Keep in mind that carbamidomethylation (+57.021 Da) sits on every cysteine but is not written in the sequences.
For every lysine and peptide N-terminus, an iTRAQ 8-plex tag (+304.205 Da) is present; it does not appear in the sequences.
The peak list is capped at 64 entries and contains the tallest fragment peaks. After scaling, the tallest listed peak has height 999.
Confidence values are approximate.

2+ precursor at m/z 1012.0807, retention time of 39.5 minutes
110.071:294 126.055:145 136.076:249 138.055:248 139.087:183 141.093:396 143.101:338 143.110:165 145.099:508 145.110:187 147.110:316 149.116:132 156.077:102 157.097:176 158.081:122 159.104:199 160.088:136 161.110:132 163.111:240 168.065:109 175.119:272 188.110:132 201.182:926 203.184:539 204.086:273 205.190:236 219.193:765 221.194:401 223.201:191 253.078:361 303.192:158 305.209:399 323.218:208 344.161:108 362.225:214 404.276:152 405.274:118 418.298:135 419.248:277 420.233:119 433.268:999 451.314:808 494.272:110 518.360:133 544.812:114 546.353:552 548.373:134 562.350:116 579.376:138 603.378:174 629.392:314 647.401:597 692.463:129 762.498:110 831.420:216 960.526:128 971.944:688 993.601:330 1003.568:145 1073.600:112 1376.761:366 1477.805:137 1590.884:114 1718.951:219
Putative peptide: QLTPSEIEELQK
Estimated confidence: very high
Modifications: only the fixed ones; Cleavages seen: 8 of 11; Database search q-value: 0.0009; Protein's organism: Penaeus vannamei
Peak labels:
m/z 405.274: a1
m/z 433.268: b1
m/z 451.314: y1
m/z 518.360: a2
m/z 546.353: b2
m/z 562.350: y2-NH3
m/z 579.376: y2
m/z 629.392: b3-H2O
m/z 647.401: b3
m/z 692.463: y3
m/z 960.526: b6
m/z 1003.568: prec-NH3++
m/z 1073.600: b7
m/z 1376.761: y9
m/z 1477.805: y10
m/z 1590.884: y11

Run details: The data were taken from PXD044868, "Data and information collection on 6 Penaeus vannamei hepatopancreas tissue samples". Sample from Penaeus vannamei. Protease: trypsin. Source instrument: Q Exactive HF.